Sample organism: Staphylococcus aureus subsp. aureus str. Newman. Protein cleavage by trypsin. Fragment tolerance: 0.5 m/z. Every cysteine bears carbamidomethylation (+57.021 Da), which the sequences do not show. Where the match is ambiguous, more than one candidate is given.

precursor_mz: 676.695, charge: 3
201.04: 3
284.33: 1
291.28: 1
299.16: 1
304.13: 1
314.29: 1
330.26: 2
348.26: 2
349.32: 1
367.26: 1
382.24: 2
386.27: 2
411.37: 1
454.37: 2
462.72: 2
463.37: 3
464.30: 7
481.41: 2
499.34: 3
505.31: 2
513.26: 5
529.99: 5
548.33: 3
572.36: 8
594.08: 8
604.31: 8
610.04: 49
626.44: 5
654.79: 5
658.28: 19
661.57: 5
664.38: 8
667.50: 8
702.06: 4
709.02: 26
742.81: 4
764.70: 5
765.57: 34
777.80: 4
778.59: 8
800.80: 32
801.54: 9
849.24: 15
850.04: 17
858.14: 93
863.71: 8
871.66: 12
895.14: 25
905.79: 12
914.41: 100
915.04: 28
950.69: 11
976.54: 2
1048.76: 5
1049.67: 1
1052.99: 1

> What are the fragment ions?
{"513.26": "y4", "626.44": "y5", "529.99": "y8²⁺", "709.02": "y11²⁺", "765.57": "y12²⁺", "800.80": "y13²⁺", "858.14": "y14²⁺", "914.41": "y15²⁺", "610.04": "y15³⁺", "201.04": "b2", "499.34": "b5", "702.06": "b12²⁺", "481.41": "b5-H2O", "849.24": "y14-H2O²⁺ or y14-NH3²⁺", "905.79": "y15-H2O²⁺ or y15-NH3²⁺"}

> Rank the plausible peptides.
SLINAINDER[Label:13C(6)15N(4)]EHLSQIR[Label:13C(6)15N(4)], near certain

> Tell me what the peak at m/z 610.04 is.
m/z: 610.04 | Ion: y15³⁺ | Description: the last 15 residues (INAINDEREHLSQIR), charge 3+